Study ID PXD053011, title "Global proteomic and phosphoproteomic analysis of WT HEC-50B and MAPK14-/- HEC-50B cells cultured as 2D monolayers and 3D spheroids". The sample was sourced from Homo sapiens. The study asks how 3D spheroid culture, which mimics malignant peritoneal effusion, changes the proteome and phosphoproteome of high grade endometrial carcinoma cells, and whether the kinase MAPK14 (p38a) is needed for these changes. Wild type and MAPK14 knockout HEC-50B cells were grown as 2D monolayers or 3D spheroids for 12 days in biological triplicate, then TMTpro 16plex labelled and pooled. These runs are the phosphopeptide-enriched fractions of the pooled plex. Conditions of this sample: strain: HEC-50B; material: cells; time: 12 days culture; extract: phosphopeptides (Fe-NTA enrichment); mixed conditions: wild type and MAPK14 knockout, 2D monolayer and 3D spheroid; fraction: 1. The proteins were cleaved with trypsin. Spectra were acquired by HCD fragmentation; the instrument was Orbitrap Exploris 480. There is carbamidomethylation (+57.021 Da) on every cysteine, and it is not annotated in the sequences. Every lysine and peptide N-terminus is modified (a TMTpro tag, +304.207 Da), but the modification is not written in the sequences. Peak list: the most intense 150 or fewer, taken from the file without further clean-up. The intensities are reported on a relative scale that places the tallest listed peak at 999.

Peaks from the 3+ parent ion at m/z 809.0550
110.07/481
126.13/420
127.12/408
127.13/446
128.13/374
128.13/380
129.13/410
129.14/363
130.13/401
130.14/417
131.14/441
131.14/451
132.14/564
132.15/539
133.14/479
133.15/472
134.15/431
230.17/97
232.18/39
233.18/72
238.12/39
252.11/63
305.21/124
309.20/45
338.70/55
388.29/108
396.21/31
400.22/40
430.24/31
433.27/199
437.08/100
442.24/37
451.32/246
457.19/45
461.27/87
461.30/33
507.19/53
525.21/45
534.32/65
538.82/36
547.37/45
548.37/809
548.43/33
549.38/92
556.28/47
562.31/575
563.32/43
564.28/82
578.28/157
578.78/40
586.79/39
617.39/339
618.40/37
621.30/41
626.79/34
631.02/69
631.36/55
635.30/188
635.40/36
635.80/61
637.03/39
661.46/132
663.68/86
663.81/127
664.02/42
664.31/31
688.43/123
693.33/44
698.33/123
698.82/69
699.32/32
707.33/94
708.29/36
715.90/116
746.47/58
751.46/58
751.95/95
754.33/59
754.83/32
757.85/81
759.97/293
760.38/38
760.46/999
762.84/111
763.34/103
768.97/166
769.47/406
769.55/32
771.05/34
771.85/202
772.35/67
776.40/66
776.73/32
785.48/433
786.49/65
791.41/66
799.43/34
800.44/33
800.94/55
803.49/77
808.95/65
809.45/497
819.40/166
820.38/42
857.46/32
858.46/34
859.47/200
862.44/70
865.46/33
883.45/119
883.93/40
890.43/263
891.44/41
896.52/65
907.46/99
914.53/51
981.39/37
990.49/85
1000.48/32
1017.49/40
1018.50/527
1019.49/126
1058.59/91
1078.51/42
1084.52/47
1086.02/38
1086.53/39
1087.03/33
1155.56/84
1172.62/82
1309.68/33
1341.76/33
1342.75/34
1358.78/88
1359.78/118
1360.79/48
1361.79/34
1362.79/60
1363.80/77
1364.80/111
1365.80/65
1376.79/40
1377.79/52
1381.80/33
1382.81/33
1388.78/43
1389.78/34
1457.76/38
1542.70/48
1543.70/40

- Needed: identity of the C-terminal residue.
  The residue is lysine (K).

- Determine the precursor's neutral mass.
  Computed: 2424.143 Da. Method: (m/z − 1.00728) × 3.

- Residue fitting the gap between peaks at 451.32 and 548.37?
  Spacing 97.05 -> proline (P), residue mass 97.05.

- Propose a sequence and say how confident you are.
  * QEPCAQHNGSEPAS[Phospho]PK, probability 0.99

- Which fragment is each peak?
  110.07: immonium H, 126.13: tag reporter, 127.12: tag reporter, 127.13: tag reporter, 128.13: tag reporter, 128.13: tag reporter, 129.13: tag reporter, 129.14: tag reporter, 130.13: tag reporter, 130.14: tag reporter, 131.14: tag reporter, 131.14: tag reporter, 132.14: tag reporter, 132.15: tag reporter, 133.14: tag reporter, 133.15: tag reporter, 134.15: tag reporter, 252.11: internal HN, 305.21: whole tag, 309.20: y3-H3PO4^2, 433.27: b1, 442.24: y5^2, 451.32: y1, 457.19: internal PCAQ, 534.32: a2, 548.37: y2, 549.38: y2 isotope, 562.31: b2, 563.32: b2 isotope, 578.28: b7^2, 578.78: b7^2 isotope, 617.39: y3-H3PO4, 618.40: y3-H3PO4 isotope, 626.79: b8-NH3^2, 635.30: b8^2, 635.80: b8^2 isotope, 663.81: b9^2, 664.31: b9^2 isotope, 688.43: y4-H3PO4, 698.33: b10-H2O^2, 698.82: b10-H2O^2 isotope, 699.32: b10-H2O^2 2nd isotope, 707.33: b10^2, 708.29: internal PCAQHN, 762.84: b11-H2O^2, 763.34: b11-H2O^2 isotope, 771.85: b11^2, 772.35: b11^2 isotope, 776.40: prec-H3PO4^3, 776.73: prec-H3PO4^3 isotope, 785.48: y5-H3PO4, 786.49: y5-H3PO4 isotope, 791.41: a4, 819.40: b4, 820.38: b12^2, 862.44: a5, 890.43: b5, 914.53: y6-H3PO4, 990.49: a6, 1000.48: b6-H2O, 1018.50: b6, 1019.49: b6 isotope, 1058.59: y8-H3PO4, 1155.56: b7, 1172.62: y9-H3PO4, 1309.68: y10-H3PO4, 1542.70: b11, 1543.70: b11 isotope

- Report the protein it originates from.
  NAD-dependent protein deacylase sirtuin-6 (SIRT6, Q8N6T7), residues 317 to 332.

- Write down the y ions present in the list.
  y1, y2 and y5.

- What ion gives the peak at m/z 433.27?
  The peak at m/z 433.27 is the ion b1, which here means the first residue (Q), charge 1+.